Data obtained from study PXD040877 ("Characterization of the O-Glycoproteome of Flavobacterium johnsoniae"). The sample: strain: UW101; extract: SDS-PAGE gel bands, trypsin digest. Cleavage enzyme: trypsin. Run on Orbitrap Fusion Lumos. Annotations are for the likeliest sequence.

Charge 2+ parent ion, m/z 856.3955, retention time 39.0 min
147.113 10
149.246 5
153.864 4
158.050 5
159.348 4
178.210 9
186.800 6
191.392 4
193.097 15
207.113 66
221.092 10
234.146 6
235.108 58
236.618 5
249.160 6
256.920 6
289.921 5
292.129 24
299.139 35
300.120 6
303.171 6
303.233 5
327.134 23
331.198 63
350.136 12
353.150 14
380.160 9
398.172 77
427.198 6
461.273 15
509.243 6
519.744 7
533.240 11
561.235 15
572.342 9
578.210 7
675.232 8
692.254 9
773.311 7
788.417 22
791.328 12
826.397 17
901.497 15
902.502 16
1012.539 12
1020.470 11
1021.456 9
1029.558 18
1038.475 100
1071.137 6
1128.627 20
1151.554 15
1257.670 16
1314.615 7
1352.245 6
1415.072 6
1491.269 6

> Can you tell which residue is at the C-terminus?
It is lysine (K).

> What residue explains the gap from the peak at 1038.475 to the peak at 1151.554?
Difference 113.079, in line with leucine or isoleucine (L/I) (residue mass 113.084).

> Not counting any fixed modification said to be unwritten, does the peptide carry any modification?
No, none.

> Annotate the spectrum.
y1: 147.113
y4: 461.273
y7: 826.397
y9: 1038.475
y9²⁺: 519.744
y10: 1151.554
y11: 1314.615
b2: 235.108
b3: 398.172
b4: 561.235
y9-H2O: 1020.470
y9-NH3: 1021.456
b3-H2O: 380.160
a2: 207.113
a4: 533.240
int YY-CO: 299.139
int PDS: 300.120
int YY: 327.134
int PDSYD: 578.210
int PDSYDN: 692.254

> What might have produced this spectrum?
{"SFYYIPDSYDNVTK": 0.99}
Likely co-fragmented peptide: SFGYEVQLTDLQPSK [z=2] - y2 234.146, b3 292.129, y3 331.198, y5 572.342, y7 788.417, y8 901.497, y9 1029.558, y10 1128.627, y11 1257.670